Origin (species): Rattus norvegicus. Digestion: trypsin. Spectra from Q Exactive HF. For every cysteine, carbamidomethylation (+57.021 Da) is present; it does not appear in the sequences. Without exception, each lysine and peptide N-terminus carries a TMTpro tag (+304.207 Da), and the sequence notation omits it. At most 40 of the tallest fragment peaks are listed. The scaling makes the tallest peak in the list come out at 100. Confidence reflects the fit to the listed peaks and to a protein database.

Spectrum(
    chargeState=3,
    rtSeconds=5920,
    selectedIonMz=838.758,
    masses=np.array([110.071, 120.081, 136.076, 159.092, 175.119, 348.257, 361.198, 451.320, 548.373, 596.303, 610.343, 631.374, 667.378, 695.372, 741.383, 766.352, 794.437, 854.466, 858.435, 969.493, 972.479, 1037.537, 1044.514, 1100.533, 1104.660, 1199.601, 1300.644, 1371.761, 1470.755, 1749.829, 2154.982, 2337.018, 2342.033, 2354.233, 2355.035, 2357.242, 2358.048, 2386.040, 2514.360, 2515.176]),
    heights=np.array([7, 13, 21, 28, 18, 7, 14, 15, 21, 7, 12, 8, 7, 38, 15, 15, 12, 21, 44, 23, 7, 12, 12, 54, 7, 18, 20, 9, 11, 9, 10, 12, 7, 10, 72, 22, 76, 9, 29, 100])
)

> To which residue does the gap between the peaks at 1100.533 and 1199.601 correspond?
The spacing of 99.068 matches valine (V), whose residue mass is 99.068.

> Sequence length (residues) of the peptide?
Residues: 19.

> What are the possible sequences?
M[+15.9949]SGVYWGLTVMDLMGQLHR (firm)

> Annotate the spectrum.
imm(H): 110.07
imm(Y): 136.08
imm(W): 159.09
y1: 175.12
b3: 596.30
y5: 610.34
b4-64: 631.37
a4: 667.38
b4: 695.37
y6: 741.38
b5-64: 794.44
y7: 854.47
b5: 858.44
y8: 969.49
b7-64: 1037.54
b6: 1044.51
y9: 1100.53
y10: 1199.60
y11: 1300.64
y13: 1470.76

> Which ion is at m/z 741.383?
The ion y6 accounts for m/z 741.383: the last 6 residues (MGQLHR), charge 1+.

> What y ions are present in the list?
y1, y5, y6, y7, y8, y9, y10, y11 and y13.

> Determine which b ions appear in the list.
b3, b4, b5 and b6.